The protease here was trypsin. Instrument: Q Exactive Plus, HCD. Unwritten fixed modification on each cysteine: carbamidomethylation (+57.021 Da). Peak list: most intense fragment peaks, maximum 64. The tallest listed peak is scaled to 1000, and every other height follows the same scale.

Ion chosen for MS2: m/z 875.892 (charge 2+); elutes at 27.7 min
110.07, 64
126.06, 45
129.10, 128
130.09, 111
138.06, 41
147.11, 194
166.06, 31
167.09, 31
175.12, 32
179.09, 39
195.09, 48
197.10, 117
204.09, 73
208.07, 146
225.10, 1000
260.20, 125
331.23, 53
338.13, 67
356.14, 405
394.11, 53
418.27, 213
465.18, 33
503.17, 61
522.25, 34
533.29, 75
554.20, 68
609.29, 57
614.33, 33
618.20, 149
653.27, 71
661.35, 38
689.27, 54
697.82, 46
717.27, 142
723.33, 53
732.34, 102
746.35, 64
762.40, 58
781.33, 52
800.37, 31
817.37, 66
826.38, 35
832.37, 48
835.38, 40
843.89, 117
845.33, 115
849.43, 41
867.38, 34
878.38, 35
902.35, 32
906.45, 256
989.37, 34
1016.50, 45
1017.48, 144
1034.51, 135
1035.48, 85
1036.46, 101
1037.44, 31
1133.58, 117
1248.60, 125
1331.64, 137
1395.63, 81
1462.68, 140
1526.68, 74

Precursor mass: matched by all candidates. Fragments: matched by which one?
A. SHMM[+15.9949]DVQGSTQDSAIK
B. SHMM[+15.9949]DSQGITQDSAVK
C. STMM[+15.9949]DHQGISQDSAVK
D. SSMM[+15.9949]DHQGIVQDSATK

A.

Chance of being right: 99%
Assigned peaks: 147.11 is y1; 260.20 is y2; 331.23 is y3; 418.27 is y4; 533.29 is y5; 661.35 is y6; 762.40 is y7; 849.43 is y8; 906.45 is y9; 1034.51 is y10; 1133.58 is y11; 1248.60 is y12; 1395.63 is y13; 1526.68 is y14; 832.37 is y15²⁺; 225.10 is b2; 356.14 is b3; 503.17 is b4; 618.20 is b5; 717.27 is b6; 845.33 is b7; 902.35 is b8; 989.37 is b9; 129.10 is y1-H2O; 130.09 is y1-NH3; 1016.50 is y10-H2O; 1017.48 is y10-NH3; 1331.64 is y13-CH4SO; 1462.68 is y14-CH4SO; 800.37 is y15-CH4SO²⁺; 338.13 is b3-H2O; 554.20 is b5-CH4SO; 653.27 is b6-CH4SO; 781.33 is b7-CH4SO; 197.10 is a2; 689.27 is a6; 843.89 is prec-CH4SO²⁺; 867.38 is prec-NH3²⁺; 394.11 is MM[+15.9949]D internal; 110.07 is Imm-H